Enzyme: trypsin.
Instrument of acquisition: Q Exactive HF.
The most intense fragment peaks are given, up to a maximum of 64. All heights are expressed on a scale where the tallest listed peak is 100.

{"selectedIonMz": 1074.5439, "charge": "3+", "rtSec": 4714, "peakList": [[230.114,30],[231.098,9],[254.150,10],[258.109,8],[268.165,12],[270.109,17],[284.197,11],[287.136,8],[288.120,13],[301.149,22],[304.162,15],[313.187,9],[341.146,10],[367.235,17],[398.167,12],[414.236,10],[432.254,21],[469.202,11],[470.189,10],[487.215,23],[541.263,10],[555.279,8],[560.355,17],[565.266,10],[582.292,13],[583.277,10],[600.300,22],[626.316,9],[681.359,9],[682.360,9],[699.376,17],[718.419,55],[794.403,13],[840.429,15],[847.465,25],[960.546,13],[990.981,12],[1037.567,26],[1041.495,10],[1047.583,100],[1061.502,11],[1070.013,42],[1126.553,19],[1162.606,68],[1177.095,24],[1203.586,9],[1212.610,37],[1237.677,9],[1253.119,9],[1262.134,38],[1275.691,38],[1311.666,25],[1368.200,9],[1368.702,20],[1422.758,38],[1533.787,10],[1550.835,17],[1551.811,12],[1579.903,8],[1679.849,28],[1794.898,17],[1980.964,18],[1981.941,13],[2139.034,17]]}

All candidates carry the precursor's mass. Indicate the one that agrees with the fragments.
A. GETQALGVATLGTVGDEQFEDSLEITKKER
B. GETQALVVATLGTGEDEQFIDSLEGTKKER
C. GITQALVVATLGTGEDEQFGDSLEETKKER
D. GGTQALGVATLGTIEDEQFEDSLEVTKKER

It is B, GETQALVVATLGTGEDEQFIDSLEGTKKER. Looking at matched b and y ions, we get 8 for A, 29 for B, 3 for C and 4 for D.

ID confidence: very high, 99%
Peak labels: 230.114 int TQ, 231.098 int ET, 258.109 int EQ, 270.109 b3-H2O, 284.197 int ALV, 287.136 y2-NH3, 288.120 b3, 301.149 int TQA, 304.162 y2, 313.187 int QAL, 398.167 b4-H2O, 414.236 int TQAL, 432.254 y3, 469.202 b5-H2O, 470.189 b5-NH3, 487.215 b5, 560.355 y4, 582.292 b6-H2O, 583.277 b6-NH3, 600.300 b6, 681.359 b7-H2O, 699.376 b7, 718.419 y6, 840.429 y14++, 847.465 y7, 960.546 y8, 990.981 y17++, 1041.495 y18++, 1047.583 y9, 1061.502 y19-NH3++, 1070.013 y19++, 1126.553 y20++, 1162.606 y10, 1177.095 y21++, 1203.586 y22-H2O++, 1212.610 y22++, 1253.119 y23-H2O++, 1262.134 y23++, 1275.691 y11, 1311.666 y24++, 1368.200 y25++, 1368.702 y25++ 13C, 1422.758 y12, 1533.787 y13-NH3, 1550.835 y13, 1679.849 y14, 1794.898 y15, 1980.964 y17, 2139.034 y19